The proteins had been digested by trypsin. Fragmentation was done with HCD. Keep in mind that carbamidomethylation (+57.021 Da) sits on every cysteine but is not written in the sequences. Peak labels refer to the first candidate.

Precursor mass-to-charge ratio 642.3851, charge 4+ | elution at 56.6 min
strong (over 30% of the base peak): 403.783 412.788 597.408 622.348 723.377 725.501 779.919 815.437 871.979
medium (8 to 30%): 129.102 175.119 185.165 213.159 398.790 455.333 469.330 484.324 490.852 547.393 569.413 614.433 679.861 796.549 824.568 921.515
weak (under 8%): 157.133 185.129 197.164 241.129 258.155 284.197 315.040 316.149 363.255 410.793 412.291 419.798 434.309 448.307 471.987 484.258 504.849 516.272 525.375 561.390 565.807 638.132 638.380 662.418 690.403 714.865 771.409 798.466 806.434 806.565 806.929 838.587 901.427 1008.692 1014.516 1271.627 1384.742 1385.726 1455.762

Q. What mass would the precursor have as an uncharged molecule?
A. 2565.511 Da; that is (m/z − 1.00728) times 4.

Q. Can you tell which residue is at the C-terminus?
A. Arginine, written R.

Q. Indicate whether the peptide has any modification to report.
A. No, there is none to report.

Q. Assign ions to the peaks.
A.
157.133 → LA-CO internal
175.119 → y1
185.129 → LA internal
185.165 → VL-CO internal
213.159 → VL internal
241.129 → b2-NH3
258.155 → b2
284.197 → VLA internal
316.149 → ISD internal
363.255 → b6++
403.783 → b7-H2O++
412.291 → KVLA internal
412.788 → b7++
469.330 → b8++
484.324 → b4
504.849 → b9++
516.272 → y8++
561.390 → b10++
565.807 → y9++
569.413 → a5
597.408 → b5
622.348 → y10++
638.132 → precursor-NH3++++
638.380 → precursor-NH3++++ iso1
662.418 → b12++
679.861 → y11++
714.865 → y12-NH3++
723.377 → y12++
725.501 → b6
771.409 → y13-NH3++
779.919 → y13++
806.434 → y14-H2O++
806.565 → b7-H2O
806.929 → y14-NH3++
815.437 → y14++
824.568 → b7
871.979 → y15++
901.427 → y7-NH3
921.515 → y16++
1008.692 → b9
1014.516 → y8-NH3

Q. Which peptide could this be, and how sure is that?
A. TRLLLKVLAISDLVIYRTHADR [very high]

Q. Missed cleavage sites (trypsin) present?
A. It contains 3, located after R2, K6 and R17.

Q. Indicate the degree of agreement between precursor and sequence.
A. From the calculated m/z, 642.3852, an error of -0.2 ppm follows.

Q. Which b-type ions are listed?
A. b2, b4, b5, b6, b7, b8, b9, b10 and b12.

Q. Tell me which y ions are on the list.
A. y1, y8, y9, y10, y11, y12, y13, y14, y15 and y16.